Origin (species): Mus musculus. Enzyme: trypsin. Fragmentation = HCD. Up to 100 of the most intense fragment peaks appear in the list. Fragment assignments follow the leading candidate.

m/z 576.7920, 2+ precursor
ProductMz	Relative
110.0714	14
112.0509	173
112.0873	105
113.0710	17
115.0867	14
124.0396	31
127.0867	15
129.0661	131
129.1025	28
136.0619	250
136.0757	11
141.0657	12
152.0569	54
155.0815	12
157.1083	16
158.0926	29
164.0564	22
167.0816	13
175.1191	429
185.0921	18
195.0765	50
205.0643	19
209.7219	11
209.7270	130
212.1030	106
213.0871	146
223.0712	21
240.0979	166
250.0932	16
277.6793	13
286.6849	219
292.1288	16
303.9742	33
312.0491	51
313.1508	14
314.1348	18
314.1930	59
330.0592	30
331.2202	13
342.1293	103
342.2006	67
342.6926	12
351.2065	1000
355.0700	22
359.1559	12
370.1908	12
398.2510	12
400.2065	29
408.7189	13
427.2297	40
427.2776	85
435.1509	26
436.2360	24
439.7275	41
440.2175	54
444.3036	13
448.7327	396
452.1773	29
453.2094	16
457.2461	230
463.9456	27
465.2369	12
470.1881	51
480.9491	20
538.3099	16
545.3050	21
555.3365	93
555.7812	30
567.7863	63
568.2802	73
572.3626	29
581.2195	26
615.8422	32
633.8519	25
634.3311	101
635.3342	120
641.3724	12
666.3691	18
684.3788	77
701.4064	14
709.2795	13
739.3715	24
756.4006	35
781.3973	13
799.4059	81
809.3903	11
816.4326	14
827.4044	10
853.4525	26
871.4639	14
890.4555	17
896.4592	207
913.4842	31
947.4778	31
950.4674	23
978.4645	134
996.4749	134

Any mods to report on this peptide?
Yes, the following: cyclisation to pyroglutamate on the N-terminus.

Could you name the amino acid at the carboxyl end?
R = arginine.

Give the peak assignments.
351.2065 y5^2+, 175.1191 y1, 448.7327 y7-NH3^2+, 457.2461 y7^2+, 286.6849 y4^2+, 896.4592 y7-NH3, 240.0979 b2, 213.0871 int(PD), 978.4645 b8, 212.1030 a2, 112.0873 immonium R-NH3, 342.1293 int(PDE), 555.3365 y4-NH3, 427.2776 y3-NH3, 799.4059 y6-NH3, 684.3788 y5-NH3, 568.2802 prec-NH3^2+, 342.2006 y5-H2O^2+, 567.7863 prec-H2O^2+, 314.1930 y2-NH3, 470.1881 int(QPDE), 913.4842 y7, 452.1773 b4, 400.2065 y6-NH3^2+, 572.3626 y4, 158.0926 y1-NH3, 581.2195 b5, 435.1509 b4-NH3, 739.3715 int(PDEQLR), 950.4674 a8, 223.0712 b2-NH3, 185.0921 int(PD-CO), 157.1083 y1-H2O, 701.4064 y5, 816.4326 y6, 331.2202 y2, 444.3036 y3, 709.2795 b6, 408.7189 y6^2+, 342.6926 y5-NH3^2+, 398.2510 int(QLR)

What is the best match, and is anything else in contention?
[-17.0265]-QQPDEQLRR [very strong]

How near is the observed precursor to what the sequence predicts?
m/z (calc) = 576.7914; error = +1.0 ppm.

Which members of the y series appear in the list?
y1, y2, y3, y4, y5, y6 and y7.

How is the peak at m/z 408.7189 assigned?
Ion: y6^2+. m/z: 408.7189. Corresponds to the last 6 residues (DEQLRR), charge 2+.

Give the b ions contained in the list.
b2, b4, b5, b6 and b8.